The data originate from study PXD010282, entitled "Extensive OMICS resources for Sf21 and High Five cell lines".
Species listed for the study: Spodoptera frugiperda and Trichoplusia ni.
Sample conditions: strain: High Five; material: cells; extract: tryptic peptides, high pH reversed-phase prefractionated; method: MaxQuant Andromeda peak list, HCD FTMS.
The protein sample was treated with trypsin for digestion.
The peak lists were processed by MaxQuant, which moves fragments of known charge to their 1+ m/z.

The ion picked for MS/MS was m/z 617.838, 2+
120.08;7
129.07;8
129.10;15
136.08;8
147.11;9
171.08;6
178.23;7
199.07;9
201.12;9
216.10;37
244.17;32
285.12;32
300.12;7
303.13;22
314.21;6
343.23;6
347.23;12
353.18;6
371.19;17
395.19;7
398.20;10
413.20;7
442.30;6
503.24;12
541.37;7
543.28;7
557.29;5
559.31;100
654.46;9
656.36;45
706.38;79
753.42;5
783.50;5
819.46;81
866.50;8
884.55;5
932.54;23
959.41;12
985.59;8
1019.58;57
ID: TNSLLFPDSIK (0.99)
Theoretical neutral mass: 1233.6605 Da
Bond coverage: 7 of 10
Residues whose order the peaks leave open: T1-N2, P7-D8, S9-I10
Labelled peaks: 120.08 is imm(F), 129.10 is y1-H2O+, 147.11 is y1+, 199.07 is b2-NH3+, 201.12 is internal-SL, 216.10 is b2+, 285.12 is b3-H2O+, 300.12 is internal-PDS, 303.13 is b3+, 314.21 is internal-SLL, 347.23 is y3+, 398.20 is b4-H2O+, 413.20 is internal-PDSI, 559.31 is y5+, 706.38 is y6+, 819.46 is y7+, 932.54 is y8+, 1019.58 is y9+